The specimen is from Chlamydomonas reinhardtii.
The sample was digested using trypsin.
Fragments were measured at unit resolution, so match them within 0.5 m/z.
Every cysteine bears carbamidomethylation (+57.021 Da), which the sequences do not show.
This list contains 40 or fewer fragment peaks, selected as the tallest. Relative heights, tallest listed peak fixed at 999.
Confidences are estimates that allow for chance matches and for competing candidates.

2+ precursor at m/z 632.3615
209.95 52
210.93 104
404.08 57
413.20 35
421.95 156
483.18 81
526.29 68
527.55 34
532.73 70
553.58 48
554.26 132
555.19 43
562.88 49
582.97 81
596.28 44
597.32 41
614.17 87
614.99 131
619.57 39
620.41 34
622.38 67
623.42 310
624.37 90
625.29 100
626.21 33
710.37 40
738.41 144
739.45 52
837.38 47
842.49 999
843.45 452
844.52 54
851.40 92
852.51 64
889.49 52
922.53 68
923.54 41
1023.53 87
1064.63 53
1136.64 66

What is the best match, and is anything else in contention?
AQAAALLAAAQHK (confidence 0.99)

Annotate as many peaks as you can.
413.20 [b5]; 483.18 [y4]; 526.29 [b6]; 532.73 [y11^2]; 554.26 [y5]; 555.19 [y5 iso1]; 622.38 [b7-17]; 623.42 [prec-18^2]; 625.29 [y6]; 626.21 [y6 iso1]; 710.37 [b8]; 738.41 [y7]; 739.45 [y7 iso1]; 851.40 [y8]; 852.51 [b10]; 922.53 [y9]; 923.54 [y9 iso1]; 1064.63 [y11]

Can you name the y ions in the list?
y4, y5, y6, y7, y8, y9 and y11.

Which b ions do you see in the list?
b5, b6, b8 and b10.

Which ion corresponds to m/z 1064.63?
The identity of the m/z 1064.63 peak is y11: the last 11 residues (AAALLAAAQHK), charge 1+.